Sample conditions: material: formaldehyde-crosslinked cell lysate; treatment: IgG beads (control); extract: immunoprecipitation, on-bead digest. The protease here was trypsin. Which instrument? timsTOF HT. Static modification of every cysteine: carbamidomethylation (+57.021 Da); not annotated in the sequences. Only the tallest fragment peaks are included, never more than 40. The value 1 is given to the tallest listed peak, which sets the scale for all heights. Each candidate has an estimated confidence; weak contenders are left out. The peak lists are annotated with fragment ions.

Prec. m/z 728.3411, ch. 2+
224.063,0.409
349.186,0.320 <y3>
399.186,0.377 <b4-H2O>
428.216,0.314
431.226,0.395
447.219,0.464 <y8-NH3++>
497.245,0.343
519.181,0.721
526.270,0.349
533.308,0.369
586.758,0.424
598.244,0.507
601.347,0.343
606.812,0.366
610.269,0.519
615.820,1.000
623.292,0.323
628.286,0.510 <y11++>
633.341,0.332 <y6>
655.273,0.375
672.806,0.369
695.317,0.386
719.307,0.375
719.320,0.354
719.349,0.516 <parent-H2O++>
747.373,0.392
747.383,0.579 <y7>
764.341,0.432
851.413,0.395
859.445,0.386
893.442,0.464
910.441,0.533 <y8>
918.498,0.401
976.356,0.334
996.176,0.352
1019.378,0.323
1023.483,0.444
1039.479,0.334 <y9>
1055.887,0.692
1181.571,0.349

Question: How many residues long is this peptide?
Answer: Number of residues: 13.

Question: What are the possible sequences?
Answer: ISSEEYNGINAMK 99%

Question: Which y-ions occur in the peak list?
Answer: y3, y6, y7, y8, y9 and y11.